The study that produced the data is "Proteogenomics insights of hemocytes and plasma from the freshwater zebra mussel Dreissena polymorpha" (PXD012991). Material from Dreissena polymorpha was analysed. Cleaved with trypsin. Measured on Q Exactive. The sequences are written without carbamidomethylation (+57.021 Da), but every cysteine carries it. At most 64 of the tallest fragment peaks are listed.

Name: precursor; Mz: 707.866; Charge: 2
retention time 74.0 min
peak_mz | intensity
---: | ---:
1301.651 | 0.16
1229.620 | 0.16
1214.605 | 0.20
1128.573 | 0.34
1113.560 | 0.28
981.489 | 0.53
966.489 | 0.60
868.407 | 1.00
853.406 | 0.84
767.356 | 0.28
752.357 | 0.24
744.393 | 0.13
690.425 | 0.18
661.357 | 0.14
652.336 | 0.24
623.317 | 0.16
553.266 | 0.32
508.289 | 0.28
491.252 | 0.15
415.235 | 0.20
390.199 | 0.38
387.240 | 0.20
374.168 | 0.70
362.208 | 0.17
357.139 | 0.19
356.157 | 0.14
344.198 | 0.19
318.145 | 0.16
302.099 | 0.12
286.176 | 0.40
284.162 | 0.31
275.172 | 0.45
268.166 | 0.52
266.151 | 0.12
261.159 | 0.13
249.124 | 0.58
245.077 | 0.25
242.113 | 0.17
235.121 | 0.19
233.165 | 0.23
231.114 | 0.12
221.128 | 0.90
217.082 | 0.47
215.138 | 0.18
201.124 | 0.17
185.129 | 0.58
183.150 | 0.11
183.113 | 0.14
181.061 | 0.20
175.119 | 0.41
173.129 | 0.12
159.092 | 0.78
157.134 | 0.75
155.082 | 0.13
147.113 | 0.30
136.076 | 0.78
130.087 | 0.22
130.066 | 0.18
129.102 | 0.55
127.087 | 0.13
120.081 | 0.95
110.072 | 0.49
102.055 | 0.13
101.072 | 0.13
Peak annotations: 147.113 (y1), 275.172 (y3), 390.199 (y4), 553.266 (y5), 652.336 (y6), 767.356 (y7), 868.407 (y8), 981.489 (y9), 491.252 (y9(2+)), 1128.573 (y10), 1229.620 (y11), 185.129 (b2), 286.176 (b3), 129.102 (y1-H2O), 130.087 (y1-NH3), 201.124 (y2-NH3), 268.166 (b3-H2O), 415.235 (b4-H2O), 744.393 (b7-H2O), 157.134 (a2), 215.138 (int(LT)), 217.082 (int(TD)), 221.128 (int(TF-CO)), 231.114 (int(TF-H2O)), 233.165 (int(FI-CO)), 249.124 (int(TF)), 261.159 (int(FI)), 344.198 (int(LTF-H2O)), 362.208 (int(LTF)), 120.081 (immonium F), 136.076 (immonium Y)
Likeliest peptide: ALTFITDVYDGAK isolated at M+1
Estimated confidence: 90%
Modified residues: none; Chemical formula: C65H100N14O21; Bonds covered: 10 of 12; Neutral mass: 1413.717 Da (M+1 peak); Order not fixed by the main ion series: A1-L2, G11-A12